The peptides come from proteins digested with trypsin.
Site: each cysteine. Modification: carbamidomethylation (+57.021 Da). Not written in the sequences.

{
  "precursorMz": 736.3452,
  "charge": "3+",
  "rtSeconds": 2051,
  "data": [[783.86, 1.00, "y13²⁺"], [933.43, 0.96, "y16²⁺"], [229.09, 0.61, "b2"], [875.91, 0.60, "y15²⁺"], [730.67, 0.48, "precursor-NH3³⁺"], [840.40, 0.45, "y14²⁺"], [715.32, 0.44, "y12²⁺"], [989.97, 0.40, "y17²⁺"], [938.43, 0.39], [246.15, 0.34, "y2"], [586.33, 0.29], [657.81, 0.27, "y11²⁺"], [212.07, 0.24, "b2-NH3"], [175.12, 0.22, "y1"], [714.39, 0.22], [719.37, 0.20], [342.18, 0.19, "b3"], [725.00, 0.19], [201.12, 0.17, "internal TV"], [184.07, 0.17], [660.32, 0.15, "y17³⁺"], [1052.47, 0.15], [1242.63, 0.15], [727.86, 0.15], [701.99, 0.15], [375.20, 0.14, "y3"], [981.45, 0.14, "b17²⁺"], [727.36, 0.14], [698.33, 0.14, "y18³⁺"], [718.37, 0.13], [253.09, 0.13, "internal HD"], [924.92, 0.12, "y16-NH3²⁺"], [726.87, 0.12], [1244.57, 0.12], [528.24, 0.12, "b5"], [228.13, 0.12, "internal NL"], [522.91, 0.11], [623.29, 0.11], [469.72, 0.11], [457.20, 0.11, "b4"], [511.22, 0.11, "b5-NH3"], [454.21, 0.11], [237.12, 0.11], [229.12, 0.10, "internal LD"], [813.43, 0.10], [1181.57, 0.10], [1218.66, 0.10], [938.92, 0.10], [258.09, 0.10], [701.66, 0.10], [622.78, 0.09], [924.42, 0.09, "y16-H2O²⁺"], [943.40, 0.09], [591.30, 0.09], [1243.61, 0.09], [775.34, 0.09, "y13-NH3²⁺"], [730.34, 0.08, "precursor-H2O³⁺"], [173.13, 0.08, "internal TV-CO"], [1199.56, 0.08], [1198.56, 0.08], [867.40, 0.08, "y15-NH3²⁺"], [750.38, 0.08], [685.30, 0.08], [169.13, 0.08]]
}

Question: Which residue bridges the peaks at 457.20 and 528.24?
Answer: The residue matching the gap of 71.04 is alanine (A), residue mass 71.04.

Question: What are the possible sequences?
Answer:
1. NNLDAIHDTVHEMARDEAR | 99%